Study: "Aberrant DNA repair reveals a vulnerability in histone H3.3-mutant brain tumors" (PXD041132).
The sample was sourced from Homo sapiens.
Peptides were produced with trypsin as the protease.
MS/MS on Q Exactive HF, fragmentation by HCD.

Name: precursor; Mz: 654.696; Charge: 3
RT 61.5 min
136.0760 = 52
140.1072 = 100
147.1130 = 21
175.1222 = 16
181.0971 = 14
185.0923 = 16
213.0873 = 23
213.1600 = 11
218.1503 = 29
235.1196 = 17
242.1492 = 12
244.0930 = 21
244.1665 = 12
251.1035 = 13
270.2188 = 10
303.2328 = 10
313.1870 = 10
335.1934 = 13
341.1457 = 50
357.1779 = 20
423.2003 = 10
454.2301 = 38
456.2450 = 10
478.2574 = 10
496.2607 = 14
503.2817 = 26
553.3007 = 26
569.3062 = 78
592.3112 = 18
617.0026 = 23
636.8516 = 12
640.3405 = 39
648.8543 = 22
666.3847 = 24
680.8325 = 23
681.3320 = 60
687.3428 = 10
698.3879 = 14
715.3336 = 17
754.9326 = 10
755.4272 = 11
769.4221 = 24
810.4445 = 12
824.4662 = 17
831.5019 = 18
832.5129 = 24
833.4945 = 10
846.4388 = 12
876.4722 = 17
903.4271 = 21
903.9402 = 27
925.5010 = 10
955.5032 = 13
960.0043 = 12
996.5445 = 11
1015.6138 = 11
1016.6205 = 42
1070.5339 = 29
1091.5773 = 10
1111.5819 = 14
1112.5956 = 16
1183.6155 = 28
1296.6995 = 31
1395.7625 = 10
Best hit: IPDQLVILDMK(prop)HGVEAK
Confidence in the match: 90%
Close rivals: n/a
Modified residues: propionylation on K11
Monoisotopic mass: 1961.0656 Da
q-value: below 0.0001
Protein match: Transmembrane emp24 domain-containing protein 10 (TMED10, P49755)
Position in protein: 117-133
Taxon: Homo sapiens
Observed mass: 1961.066 Da
Residues whose order the peaks leave open: D3-Q4, G13-E15
Marked peaks:
147.1130  y_1
218.1503  y_2
503.2817  y_5
640.3405  y_6
824.4662  y_7
955.5032  y_8
478.2574  y_8²⁺
1070.5339  y_9
1183.6155  y_10
592.3112  y_10²⁺
1296.6995  y_11
648.8543  y_11²⁺
1395.7625  y_12
698.3879  y_12²⁺
754.9326  y_13²⁺
876.4722  y_15²⁺
617.0026  y_16³⁺
454.2301  b_4
666.3847  b_6
810.4445  y_14-NH3²⁺
341.1457  internal PDQ
357.1779  internal DQL
423.2003  internal HGVE
456.2450  internal DQLV
553.3007  internal PDQLV
755.4272  y_13²⁺ iso1